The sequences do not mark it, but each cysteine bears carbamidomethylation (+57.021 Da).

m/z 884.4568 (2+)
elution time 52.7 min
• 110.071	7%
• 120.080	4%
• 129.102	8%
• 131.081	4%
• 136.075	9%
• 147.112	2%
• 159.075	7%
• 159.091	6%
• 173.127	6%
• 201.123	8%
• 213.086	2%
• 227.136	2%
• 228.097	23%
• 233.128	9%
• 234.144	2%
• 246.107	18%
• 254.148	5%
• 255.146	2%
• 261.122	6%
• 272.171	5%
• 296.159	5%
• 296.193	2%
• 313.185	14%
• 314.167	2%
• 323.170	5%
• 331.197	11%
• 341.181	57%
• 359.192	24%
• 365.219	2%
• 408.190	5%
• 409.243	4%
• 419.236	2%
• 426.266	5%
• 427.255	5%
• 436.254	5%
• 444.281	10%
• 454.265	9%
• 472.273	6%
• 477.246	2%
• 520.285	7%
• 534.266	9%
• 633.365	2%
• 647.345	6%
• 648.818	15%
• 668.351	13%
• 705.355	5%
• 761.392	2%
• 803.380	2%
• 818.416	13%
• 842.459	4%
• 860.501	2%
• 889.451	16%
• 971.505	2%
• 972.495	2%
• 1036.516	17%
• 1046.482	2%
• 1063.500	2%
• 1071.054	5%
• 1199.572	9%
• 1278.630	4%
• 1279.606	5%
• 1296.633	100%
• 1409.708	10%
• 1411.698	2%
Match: SASILPYFAGNLGGWSK (confidence 99%)
Monoisotopic mass: 1766.8992 Da; Explained intensity: 79%; Protein's organism: Homo sapiens; Order not fixed by the main ion series: S1-A2, G14-W15
Annotation:
147.112,y1
234.144,y2
477.246,y4
534.266,y5
647.345,y6
761.392,y7
818.416,y8
889.451,y9
1036.516,y10
1199.572,y11
1296.633,y12
648.818,y12^2
1409.708,y13
705.355,y13^2
159.075,b2
246.107,b3
359.192,b4
472.273,b5
129.102,y1-H2O
1278.630,y12-H2O
1279.606,y12-NH3
228.097,b3-H2O
341.181,b4-H2O
454.265,b5-H2O
131.081,a2
331.197,a4
444.281,a5
173.127,int(SI-CO)
201.123,int(SI)
233.128,int(PY-CO)
261.122,int(PY)
408.190,int(PYF)
120.080,immonium F
136.075,immonium Y
159.091,immonium W

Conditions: This sample is of Homo sapiens origin. Acquired with HCD fragmentation.